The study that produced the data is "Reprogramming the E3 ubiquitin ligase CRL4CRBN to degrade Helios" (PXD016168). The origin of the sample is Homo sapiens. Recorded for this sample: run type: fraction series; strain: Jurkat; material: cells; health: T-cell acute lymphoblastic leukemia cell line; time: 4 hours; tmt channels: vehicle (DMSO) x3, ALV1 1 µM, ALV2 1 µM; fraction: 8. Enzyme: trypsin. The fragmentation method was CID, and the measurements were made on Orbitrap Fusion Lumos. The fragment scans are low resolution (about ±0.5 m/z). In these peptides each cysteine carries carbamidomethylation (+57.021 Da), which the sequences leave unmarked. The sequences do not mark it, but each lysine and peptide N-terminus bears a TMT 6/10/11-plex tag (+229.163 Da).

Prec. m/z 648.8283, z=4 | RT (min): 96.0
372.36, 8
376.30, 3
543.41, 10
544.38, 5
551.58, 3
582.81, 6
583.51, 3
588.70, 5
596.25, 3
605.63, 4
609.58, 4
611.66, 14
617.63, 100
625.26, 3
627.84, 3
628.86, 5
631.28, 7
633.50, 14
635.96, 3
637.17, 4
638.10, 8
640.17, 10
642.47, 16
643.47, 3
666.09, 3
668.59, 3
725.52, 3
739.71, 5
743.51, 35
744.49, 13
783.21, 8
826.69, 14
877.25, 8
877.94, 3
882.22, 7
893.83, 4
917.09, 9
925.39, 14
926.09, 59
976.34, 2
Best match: ALEVTPTSSFLHHQM(+15.99)GLCYR (0.99)
Calculated mass: 2591.2828 Da
Error: +0.5 ppm
Intensity explained: 54%
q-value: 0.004
Organism: Homo sapiens
Residues whose order the peaks leave open: A1-E3, S9-F10, L11-R20
Peaks accounted for: 666.09 is y10++, 783.21 is y12++ +SF, 826.69 is y13++ +S, 877.25 is y14++ +T, 617.63 is y15+++ +P, 543.41 is b3 +ALE, 642.47 is b4 +V, 743.51 is b5 +T, 372.36 is b5++, 725.52 is b5-H2O, 925.39 is y15++ or y7-H2O, 643.47 is b4 13C, 744.49 is b5 13C